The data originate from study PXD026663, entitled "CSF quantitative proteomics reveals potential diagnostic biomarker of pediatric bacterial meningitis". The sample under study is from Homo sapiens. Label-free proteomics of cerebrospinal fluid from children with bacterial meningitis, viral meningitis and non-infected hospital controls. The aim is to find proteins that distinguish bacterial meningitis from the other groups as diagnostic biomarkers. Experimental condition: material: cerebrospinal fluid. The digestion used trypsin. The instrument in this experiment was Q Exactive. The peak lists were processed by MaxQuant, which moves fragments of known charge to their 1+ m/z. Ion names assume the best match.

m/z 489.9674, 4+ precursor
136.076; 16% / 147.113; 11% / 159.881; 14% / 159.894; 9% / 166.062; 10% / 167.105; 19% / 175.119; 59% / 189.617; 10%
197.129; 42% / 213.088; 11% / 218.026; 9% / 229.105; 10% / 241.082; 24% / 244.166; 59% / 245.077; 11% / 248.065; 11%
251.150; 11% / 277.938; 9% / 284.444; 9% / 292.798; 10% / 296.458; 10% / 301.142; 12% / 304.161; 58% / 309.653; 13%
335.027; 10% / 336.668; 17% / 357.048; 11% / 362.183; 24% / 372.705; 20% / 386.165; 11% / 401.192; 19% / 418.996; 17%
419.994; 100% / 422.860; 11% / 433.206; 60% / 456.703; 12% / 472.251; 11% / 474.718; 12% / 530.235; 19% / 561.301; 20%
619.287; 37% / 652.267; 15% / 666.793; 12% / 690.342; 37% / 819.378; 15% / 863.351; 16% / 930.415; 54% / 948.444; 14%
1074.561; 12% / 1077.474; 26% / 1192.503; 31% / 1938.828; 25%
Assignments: 175.119 (y1+); 245.077 (int. ED); 251.150 (int. LH); 304.161 (y2+); 309.653 (b5-H2O++); 336.668 (y5-H2O++); 362.183 (b3-NH3+); 401.192 (y6-H2O++); 433.206 (y3+); 474.718 (y7++); 530.235 (y8-H2O++); 561.301 (y4+); 619.287 (b5-NH3+); 652.267 (y10-H2O++); 690.342 (y5+); 819.378 (y6+); 863.351 (b7-NH3+); 930.415 (y7-H2O+); 1077.474 (y8+); 1192.503 (y9+)
Putative peptide: QLHQEEDEEEEKEER
Confidence: 99%
Runners-up: none found
Chemical formula: C78H121N23O36 | Intensity explained: 49% | Protein match: Coiled-coil domain-containing glutamate-rich protein 2 (CCER2, I3L3R5) | Position in protein: 129-143 | Observed mass: 1955.840 Da | Order taken from the database: Q1-E6